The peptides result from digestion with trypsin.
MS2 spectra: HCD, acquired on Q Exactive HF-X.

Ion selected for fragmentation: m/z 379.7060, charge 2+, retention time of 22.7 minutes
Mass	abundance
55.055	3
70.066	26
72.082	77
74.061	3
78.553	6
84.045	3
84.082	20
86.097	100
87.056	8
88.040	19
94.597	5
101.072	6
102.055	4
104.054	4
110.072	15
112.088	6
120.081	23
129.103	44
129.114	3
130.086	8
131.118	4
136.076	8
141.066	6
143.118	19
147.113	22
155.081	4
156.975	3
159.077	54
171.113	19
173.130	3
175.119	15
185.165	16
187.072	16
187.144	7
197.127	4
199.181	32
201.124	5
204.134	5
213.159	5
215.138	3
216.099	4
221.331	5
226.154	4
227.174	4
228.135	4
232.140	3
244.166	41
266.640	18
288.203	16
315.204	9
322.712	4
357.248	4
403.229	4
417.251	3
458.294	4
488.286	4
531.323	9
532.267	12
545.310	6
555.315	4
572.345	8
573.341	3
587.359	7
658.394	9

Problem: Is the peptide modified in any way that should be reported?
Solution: No, none.

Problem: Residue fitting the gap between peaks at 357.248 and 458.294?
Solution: Gap of 101.046 observed, consistent with residue mass 101.048 for threonine (T).

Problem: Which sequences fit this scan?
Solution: DANTLPK - confident

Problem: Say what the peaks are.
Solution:
147.113,y1
244.166,y2
357.248,y3
458.294,y4
572.345,y5
187.072,b2
129.103,y1-H2O
130.086,y1-NH3
226.154,y2-H2O
555.315,y5-NH3
88.040,a1
159.077,a2
70.066,immonium P
74.061,immonium T
84.082,immonium K-NH3
86.097,immonium L/I
87.056,immonium N

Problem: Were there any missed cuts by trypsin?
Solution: None present.

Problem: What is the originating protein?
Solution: Arfaptin-1 (ARFIP1, P53367), residues 283 to 289.

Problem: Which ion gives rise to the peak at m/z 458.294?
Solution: Ion: y4. m/z: 458.294. Corresponds to the last 4 residues (TLPK), charge 1+.